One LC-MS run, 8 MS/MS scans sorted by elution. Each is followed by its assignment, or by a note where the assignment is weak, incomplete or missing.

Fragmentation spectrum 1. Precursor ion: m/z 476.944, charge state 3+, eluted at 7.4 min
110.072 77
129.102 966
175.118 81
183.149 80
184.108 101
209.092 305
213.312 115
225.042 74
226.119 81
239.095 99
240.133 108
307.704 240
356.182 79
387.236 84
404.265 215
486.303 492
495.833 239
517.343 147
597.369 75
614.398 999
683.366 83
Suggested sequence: unknown

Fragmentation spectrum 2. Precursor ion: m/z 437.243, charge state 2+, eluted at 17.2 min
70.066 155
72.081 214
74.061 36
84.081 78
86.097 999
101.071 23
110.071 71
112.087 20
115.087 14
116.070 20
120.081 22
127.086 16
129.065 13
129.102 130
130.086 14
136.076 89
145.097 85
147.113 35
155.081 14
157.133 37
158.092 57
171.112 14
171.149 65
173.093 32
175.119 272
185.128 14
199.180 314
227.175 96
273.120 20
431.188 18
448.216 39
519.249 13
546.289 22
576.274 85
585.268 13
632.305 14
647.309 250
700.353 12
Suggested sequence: IIAGAGTDR
Probability correct: 45%
Competing matches: ILAGAGTDR [45%]
Peaks accounted for for the leading candidate: [(86.10, "imm. L/I"), (199.18, "a2"), (175.12, "y1"), (647.31, "y7"), (227.18, "b2"), (576.27, "y6"), (158.09, "y1-NH3"), (448.22, "y4"), (157.13, "IA-CO internal"), (74.06, "imm. T"), (101.07, "AG-CO internal"), (273.12, "y2-NH3"), (112.09, "imm. R-NH3"), (431.19, "y4-NH3"), (185.13, "IA internal"), (519.25, "y5"), (129.07, "AG internal")]

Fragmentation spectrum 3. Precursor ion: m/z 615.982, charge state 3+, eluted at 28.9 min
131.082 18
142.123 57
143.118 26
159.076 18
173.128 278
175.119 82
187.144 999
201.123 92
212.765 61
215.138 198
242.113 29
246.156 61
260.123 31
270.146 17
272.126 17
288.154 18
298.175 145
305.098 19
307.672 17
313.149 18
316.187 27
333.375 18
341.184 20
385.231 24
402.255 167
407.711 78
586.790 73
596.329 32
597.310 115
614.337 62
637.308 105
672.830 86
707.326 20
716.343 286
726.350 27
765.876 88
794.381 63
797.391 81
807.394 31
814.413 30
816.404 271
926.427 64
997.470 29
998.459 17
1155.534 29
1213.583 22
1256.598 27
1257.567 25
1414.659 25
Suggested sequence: TITVSATGTVEAEPDQAR
Probability correct: 60%
Peaks accounted for: [(187.14, "a2"), (716.34, "y14^2"), (173.13, "TV-CO internal"), (816.40, "y16^2"), (215.14, "b2"), (298.18, "b3-H2O"), (637.31, "y12^2"), (201.12, "TV internal"), (765.88, "y15^2"), (672.83, "y13^2"), (175.12, "y1"), (586.79, "y11^2"), (246.16, "y2"), (807.39, "y16-H2O^2"), (260.12, "SAT internal"), (997.47, "y9-NH3"), (242.11, "SAT-H2O internal"), (1155.53, "y11-NH3"), (1256.60, "y12-NH3"), (316.19, "b3"), (1414.66, "y14-NH3"), (707.33, "y14-H2O^2"), (131.08, "SA-CO internal"), (159.08, "SA internal"), (288.15, "TVS internal"), (270.15, "TVS-H2O internal")]

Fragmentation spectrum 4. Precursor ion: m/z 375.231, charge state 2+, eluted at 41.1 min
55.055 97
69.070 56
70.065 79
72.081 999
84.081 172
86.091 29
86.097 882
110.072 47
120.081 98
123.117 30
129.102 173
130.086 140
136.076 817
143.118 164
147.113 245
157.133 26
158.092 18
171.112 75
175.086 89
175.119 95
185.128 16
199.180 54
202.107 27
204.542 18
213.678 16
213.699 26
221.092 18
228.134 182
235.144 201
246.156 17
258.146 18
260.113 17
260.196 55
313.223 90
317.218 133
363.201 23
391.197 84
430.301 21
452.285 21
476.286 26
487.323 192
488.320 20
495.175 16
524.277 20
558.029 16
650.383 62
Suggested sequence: VYGLGIK
Probability correct: 98%
Mods: none
Bond coverage: 6 of 6
Residues whose order the peaks leave open: none
Peaks accounted for: [(72.08, "imm. V"), (86.10, "imm. L/I"), (136.08, "imm. Y"), (147.11, "y1"), (235.14, "a2"), (487.32, "y5"), (228.13, "GLG internal"), (129.10, "y1-H2O"), (84.08, "imm. K-NH3"), (143.12, "GL-CO internal"), (130.09, "y1-NH3"), (317.22, "y3"), (391.20, "YGLG internal"), (171.11, "GL internal"), (650.38, "y6"), (260.20, "y2"), (430.30, "y4"), (221.09, "YG internal")]

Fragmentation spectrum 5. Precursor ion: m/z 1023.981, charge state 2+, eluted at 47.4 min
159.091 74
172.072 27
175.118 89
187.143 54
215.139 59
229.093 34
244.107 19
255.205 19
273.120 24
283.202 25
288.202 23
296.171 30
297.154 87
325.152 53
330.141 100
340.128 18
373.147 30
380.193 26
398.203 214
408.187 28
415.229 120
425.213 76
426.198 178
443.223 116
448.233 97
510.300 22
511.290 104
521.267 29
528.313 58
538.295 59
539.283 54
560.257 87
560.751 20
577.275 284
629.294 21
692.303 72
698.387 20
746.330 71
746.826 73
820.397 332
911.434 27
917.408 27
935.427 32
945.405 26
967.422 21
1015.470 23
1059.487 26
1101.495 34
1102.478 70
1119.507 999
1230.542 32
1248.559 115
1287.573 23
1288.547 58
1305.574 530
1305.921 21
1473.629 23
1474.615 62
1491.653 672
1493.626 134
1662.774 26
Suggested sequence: none found

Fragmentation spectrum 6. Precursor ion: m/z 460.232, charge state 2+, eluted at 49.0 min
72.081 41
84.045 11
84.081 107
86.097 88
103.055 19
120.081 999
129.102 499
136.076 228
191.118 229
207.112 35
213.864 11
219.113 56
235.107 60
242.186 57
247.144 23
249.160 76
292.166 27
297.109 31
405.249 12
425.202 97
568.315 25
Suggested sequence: unknown

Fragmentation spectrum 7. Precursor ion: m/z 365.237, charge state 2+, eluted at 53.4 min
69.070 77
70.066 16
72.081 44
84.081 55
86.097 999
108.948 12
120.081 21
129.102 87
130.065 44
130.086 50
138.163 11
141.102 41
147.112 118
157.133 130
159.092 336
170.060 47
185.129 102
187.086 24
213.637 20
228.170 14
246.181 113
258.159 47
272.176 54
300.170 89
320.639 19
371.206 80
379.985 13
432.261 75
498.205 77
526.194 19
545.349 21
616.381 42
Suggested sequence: no peptide assigned

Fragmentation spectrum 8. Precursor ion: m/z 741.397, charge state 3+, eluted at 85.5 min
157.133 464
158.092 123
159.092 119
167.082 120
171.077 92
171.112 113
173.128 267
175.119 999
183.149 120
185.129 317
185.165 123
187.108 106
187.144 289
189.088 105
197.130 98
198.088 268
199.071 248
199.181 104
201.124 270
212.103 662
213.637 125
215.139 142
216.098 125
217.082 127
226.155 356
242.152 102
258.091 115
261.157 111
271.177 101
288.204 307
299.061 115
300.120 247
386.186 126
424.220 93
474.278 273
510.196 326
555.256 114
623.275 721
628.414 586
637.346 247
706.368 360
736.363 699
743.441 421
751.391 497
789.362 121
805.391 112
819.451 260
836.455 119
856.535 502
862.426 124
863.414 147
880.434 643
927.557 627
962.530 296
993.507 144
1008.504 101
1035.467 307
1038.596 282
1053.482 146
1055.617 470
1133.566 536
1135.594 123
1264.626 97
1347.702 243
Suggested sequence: no peptide assigned

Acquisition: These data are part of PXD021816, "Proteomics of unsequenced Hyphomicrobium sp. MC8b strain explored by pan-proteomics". In terms of species, the sample is from Hyphomicrobium sp. MC8b. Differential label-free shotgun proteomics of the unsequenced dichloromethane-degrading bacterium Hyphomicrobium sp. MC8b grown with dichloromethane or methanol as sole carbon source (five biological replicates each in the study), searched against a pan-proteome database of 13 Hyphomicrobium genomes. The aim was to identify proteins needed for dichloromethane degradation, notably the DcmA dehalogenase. Proteins were subjected to digestion with trypsin. Data acquired on Q Exactive HF.